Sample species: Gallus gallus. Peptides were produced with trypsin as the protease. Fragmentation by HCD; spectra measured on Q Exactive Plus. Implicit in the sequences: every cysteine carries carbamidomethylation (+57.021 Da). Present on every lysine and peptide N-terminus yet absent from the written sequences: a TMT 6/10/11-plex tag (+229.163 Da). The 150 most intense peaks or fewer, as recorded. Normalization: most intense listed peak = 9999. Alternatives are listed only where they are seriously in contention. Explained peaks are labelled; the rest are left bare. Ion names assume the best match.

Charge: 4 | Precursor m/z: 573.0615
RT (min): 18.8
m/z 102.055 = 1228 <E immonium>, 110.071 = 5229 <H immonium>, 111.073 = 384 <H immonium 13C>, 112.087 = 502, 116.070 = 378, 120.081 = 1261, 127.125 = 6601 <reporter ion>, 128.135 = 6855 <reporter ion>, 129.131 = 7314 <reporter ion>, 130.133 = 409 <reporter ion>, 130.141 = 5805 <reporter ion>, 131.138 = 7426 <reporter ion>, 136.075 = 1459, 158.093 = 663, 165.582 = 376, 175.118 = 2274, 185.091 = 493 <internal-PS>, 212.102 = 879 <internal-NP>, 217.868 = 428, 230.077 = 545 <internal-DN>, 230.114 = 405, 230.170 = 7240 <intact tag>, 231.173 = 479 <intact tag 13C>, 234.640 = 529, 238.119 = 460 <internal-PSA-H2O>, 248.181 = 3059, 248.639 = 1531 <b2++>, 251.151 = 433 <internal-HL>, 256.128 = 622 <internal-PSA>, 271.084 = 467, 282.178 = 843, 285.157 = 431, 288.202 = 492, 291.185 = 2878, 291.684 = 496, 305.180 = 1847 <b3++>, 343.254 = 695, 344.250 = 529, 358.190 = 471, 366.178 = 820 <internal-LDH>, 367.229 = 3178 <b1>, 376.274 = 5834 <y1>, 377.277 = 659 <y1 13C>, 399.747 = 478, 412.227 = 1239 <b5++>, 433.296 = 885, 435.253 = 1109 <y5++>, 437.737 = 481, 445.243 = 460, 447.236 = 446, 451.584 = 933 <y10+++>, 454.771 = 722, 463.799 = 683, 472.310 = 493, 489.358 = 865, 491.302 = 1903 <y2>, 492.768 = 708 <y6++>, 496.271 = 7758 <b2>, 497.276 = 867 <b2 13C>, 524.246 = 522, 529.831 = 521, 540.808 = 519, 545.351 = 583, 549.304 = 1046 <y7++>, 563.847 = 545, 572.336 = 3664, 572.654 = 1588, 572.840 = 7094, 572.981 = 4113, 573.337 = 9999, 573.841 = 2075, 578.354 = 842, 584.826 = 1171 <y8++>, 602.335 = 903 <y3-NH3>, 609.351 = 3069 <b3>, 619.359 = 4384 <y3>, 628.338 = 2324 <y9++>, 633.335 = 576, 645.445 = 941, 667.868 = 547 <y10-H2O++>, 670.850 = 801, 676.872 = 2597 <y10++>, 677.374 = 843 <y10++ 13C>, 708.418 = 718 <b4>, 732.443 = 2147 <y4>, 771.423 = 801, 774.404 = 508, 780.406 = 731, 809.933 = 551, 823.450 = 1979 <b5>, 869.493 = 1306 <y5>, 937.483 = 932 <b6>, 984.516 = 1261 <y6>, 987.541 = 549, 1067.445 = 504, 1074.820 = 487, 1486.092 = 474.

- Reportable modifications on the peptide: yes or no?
  No.

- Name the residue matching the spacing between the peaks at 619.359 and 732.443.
  Peak-to-peak difference 113.084; matches leucine or isoleucine (L/I), residue mass 113.084.

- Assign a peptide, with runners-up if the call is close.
  HEIVDNPSALDHLQDK 99%

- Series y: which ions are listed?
  y1, y2, y3, y4, y5, y6, y7, y8, y9 and y10.

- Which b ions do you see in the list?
  b1, b2, b3, b4, b5 and b6.

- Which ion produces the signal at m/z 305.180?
  m/z 305.180 is assigned as b3++, that is, the first 3 residues (HEI), charge 2+.

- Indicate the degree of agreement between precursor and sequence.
  Referenced to the computed m/z of 573.0614, the error is +0.1 ppm.